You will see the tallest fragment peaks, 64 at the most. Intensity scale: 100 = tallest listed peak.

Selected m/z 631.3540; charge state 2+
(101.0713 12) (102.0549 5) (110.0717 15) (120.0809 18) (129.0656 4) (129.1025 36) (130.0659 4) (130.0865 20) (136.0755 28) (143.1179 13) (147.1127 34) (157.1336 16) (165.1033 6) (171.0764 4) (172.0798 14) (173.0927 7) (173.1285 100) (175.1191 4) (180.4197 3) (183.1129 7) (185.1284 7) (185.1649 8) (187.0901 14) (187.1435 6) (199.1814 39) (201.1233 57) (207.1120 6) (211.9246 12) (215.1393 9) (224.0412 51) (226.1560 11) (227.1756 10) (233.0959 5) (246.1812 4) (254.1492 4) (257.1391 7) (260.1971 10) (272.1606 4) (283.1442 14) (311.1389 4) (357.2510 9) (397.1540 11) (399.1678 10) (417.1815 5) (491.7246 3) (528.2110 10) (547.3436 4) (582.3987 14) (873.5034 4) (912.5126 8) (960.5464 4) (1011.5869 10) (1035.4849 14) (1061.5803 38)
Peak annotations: 147.1127 -> y1+ +K | 260.1971 -> y2+ +I | 873.5034 -> y8+ | 1061.5803 -> y10+ +TS | 201.1233 -> b2+ +TV | 129.1025 -> y1-H2O+ | 130.0865 -> y1-NH3+ | 183.1129 -> b2-H2O+ | 173.1285 -> a2+ | 101.0713 -> Imm-Q | 102.0549 -> Imm-E
Sequence: TVTSGQLESVIK
Match confidence: 90%
Alternatives: none
Mods: none | Elemental formula: C54H96N14O20 | Mass error: +0.7 ppm | Bonds covered: 4 of 11 | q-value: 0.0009 | Source protein: Phenylalanine--tRNA ligase beta subunit (pheT, P17922) | Species: Bacillus subtilis | Residues whose order the peaks leave open: T1-V2, T3-S4, G5-V10

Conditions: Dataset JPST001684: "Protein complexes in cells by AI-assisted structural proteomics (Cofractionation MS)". Origin (species): Bacillus subtilis subsp. subtilis str. 168. Sample details: strain: 168. Digestion was done with trypsin. Instrument | Q Exactive.